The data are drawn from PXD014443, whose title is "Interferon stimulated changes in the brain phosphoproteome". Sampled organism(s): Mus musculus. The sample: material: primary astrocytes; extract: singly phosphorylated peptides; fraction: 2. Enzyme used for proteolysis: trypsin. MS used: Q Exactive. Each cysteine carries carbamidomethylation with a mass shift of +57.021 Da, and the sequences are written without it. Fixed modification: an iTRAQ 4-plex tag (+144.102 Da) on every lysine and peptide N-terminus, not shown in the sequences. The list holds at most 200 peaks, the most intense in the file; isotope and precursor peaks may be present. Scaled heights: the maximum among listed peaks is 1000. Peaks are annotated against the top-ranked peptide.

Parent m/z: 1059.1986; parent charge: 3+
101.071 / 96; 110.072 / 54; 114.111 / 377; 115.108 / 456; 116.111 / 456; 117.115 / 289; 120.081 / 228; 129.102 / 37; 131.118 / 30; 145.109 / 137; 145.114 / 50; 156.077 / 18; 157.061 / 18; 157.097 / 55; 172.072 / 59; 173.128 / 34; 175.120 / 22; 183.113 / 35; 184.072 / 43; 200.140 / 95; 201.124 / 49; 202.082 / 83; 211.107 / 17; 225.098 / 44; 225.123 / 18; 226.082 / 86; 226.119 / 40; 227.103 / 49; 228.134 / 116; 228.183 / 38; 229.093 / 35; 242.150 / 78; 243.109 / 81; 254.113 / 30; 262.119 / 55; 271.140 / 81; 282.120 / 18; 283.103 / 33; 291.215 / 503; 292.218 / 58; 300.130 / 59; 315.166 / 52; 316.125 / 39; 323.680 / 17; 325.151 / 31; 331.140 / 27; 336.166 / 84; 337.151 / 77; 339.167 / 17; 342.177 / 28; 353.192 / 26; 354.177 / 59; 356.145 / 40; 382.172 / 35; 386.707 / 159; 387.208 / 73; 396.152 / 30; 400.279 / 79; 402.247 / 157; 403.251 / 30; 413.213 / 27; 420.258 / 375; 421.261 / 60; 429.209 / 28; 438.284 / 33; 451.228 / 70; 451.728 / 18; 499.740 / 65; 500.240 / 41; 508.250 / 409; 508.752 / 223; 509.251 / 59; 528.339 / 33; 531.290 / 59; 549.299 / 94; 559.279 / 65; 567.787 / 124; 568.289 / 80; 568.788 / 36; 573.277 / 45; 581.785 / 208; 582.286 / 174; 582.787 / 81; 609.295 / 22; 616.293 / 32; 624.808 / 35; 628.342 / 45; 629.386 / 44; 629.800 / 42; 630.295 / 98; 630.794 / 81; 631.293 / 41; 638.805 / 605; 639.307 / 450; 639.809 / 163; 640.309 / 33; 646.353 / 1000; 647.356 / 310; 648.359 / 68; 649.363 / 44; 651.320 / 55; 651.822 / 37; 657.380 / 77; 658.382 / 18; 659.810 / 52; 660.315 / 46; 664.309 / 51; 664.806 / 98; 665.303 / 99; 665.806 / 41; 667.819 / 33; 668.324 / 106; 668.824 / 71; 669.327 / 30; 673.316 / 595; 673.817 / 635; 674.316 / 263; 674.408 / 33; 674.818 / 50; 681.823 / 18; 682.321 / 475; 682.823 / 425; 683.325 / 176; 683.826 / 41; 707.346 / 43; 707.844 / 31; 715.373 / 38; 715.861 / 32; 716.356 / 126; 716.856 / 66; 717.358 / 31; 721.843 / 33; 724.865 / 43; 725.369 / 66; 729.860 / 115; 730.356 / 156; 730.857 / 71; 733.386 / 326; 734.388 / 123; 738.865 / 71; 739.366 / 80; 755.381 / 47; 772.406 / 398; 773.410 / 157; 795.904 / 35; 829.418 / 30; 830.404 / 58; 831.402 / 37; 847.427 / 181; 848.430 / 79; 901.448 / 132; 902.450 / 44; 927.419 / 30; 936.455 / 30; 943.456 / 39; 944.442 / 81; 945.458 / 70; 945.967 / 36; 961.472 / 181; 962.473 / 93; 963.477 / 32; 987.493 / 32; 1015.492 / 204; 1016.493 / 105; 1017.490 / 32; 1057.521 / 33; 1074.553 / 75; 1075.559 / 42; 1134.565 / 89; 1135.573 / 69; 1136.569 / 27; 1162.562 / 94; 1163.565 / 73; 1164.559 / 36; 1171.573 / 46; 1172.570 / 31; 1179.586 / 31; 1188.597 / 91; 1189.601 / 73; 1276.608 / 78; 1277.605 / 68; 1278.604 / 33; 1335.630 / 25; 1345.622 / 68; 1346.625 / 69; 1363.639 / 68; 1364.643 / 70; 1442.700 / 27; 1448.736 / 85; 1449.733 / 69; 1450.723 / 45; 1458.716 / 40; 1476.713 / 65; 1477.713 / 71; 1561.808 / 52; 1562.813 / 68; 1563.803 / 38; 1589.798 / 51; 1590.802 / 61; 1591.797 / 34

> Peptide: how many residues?
Residues: 25.

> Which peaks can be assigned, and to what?
imm(Q) = 101.071, reporter ion = 114.111, reporter ion = 115.108, reporter ion = 116.111, reporter ion = 117.115, imm(F) = 120.081, GV-CO internal = 129.102, cleaved tag = 145.109, GV internal = 157.097, NG internal = 172.072, SL-CO internal = 173.128, SL-H2O internal = 183.113, NS-H2O internal = 184.072, NL-CO internal = 200.140, SL internal = 201.124, NS internal = 202.082, PE internal = 227.103, NL internal = 228.134, NN internal = 229.093, LQ internal = 242.150, QN internal = 243.109, NF internal = 262.119, NGV internal = 271.140, y_1 = 291.215, y_1 M+1 = 292.218, QNG internal = 300.130, y_4-NH3²⁺ = 315.166, NNS internal = 316.125, y_4²⁺ = 323.680, NLN internal = 342.177, PEE internal = 356.145, b_5²⁺ = 386.707, b_5²⁺ M+1 = 387.208, b_2 = 400.279, y_2-H2O = 402.247, y_2-H2O M+1 = 403.251, LQNG internal = 413.213, y_2 = 420.258, y_2 M+1 = 421.261, LNNS internal = 429.209, b_6²⁺ = 451.228, b_6²⁺ M+1 = 451.728, b_7-NH3²⁺ = 499.740, b_7-NH3²⁺ M+1 = 500.240, b_7²⁺ = 508.250, b_7²⁺ M+1 = 508.752, b_7²⁺ M+2 = 509.251, b_3 = 528.339, y_3-H2O = 531.290, y_3 = 549.299, b_8²⁺ = 581.785, b_8²⁺ M+1 = 582.286, b_8²⁺ M+2 = 582.787, y_4-H2O = 628.342, a_4 = 629.386, b_9-H2O²⁺ = 629.800, b_9-NH3²⁺ = 630.295, b_9-NH3²⁺ M+1 = 630.794, b_9-NH3²⁺ M+2 = 631.293, b_9²⁺ = 638.805, b_9²⁺ M+1 = 639.307, b_9²⁺ M+2 = 639.809, b_9²⁺ M+3 = 640.309, y_4 = 646.353, y_4 M+1 = 647.356, y_4 M+2 = 648.359, y_4 M+3 = 649.363, b_4 = 657.380, b_4 M+1 = 658.382, b_10-H2O²⁺ = 673.316, b_10-H2O²⁺ M+1 = 673.817, b_10-H2O²⁺ M+2 = 674.316, b_10-H2O²⁺ M+3 = 674.818, b_10²⁺ = 682.321, b_10²⁺ M+1 = 682.823, b_10²⁺ M+2 = 683.325, b_10²⁺ M+3 = 683.826, y_5-H2O = 715.373, y_5-NH3 = 716.356, y_5-NH3 M+1 = 717.358, b_11-NH3²⁺ = 730.356, b_11-NH3²⁺ M+1 = 730.857, y_5 = 733.386, y_5 M+1 = 734.388, b_11²⁺ = 738.865, b_11²⁺ M+1 = 739.366, b_5-NH3 = 755.381, b_5 = 772.406, b_5 M+1 = 773.410, y_6-H2O = 829.418, y_6-NH3 = 830.404, y_6-NH3 M+1 = 831.402, y_6 = 847.427, y_6 M+1 = 848.430, b_6 = 901.448, b_6 M+1 = 902.450, b_15-NH3²⁺ = 936.455, y_7-H2O = 943.456, y_7-NH3 = 944.442, y_7 = 961.472, y_7 M+1 = 962.473, y_7 M+2 = 963.477, a_7 = 987.493, b_7 = 1015.492, b_7 M+1 = 1016.493, b_7 M+2 = 1017.490, y_8-NH3 = 1057.521, y_8 = 1074.553, y_8 M+1 = 1075.559, a_8 = 1134.565, a_8 M+1 = 1135.573, a_8 M+2 = 1136.569, b_8 = 1162.562, b_8 M+1 = 1163.565, b_8 M+2 = 1164.559, y_9-NH3 = 1171.573, y_9-NH3 M+1 = 1172.570, y_9 = 1188.597, y_9 M+1 = 1189.601, b_9 = 1276.608, b_9 M+1 = 1277.605, b_9 M+2 = 1278.604, b_10-H2O = 1345.622, b_10-H2O M+1 = 1346.625, b_10 = 1363.639, b_10 M+1 = 1364.643, b_11 = 1476.713, b_11 M+1 = 1477.713, a_12 = 1561.808, a_12 M+1 = 1562.813, b_12 = 1589.798, b_12 M+1 = 1590.802, b_12 M+2 = 1591.797

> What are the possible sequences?
VRQEDENFNSLLQNGVNLNNSPEEK [near certain, 99%]

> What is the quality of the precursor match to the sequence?
The deviation from the calculated m/z of 1059.2001 is -1.4 ppm.